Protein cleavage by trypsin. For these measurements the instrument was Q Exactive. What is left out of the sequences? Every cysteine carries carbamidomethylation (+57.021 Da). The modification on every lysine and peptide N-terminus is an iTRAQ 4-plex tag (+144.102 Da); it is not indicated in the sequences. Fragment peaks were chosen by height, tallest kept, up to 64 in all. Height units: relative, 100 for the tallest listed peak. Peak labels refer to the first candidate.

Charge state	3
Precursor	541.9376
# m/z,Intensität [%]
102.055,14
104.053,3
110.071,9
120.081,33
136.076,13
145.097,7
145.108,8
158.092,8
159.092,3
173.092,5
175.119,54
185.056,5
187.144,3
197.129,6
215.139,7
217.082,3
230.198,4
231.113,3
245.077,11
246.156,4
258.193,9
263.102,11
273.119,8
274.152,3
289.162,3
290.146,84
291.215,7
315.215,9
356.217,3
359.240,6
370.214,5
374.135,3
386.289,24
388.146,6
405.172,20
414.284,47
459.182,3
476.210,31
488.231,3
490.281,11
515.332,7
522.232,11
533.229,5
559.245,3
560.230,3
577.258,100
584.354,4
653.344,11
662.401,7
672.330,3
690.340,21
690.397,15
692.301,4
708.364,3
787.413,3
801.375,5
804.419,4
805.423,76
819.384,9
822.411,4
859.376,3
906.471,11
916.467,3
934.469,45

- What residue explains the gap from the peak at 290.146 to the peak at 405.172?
  The spacing comes out at 115.026. That corresponds to aspartate (D), residue mass 115.027.

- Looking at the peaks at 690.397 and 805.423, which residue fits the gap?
  The gap amounts to 115.026; the matching residue is aspartate (D) at residue mass 115.027.

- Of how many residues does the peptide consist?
  Peptide length = 13 residues.

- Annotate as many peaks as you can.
  175.12 y1+ +R | 290.15 y2+ +D | 405.17 y3+ +D | 476.21 y4+ +A | 577.26 y5+ +T | 690.34 y6+ +I | 819.38 y7+ +E | 258.19 b1+ +L | 315.22 b2+ +G | 414.28 b3+ +V | 690.40 b5+ +EF | 805.42 b6+ +D | 934.47 b7+ +E | 158.09 y1-NH3+ | 273.12 y2-NH3+ | 388.15 y3-NH3+ | 459.18 y4-NH3+ | 559.25 y5-H2O+ | 560.23 y5-NH3+ | 672.33 y6-H2O+ | 801.38 y7-H2O+ | 787.41 b6-H2O+ | 230.20 a1+ | 386.29 a3+ | 662.40 a5+ | 906.47 a7+ | 145.10 TA-CO internal | 173.09 TA internal | 187.14 IT-CO internal | 197.13 IT-H2O internal | 215.14 IT internal | 217.08 DE-CO internal | 245.08 DE internal | 263.10 FD internal | 102.06 immonium E | 120.08 immonium F | 145.11 intact tag

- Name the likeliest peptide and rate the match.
  LGVEFDEITADDR, very strong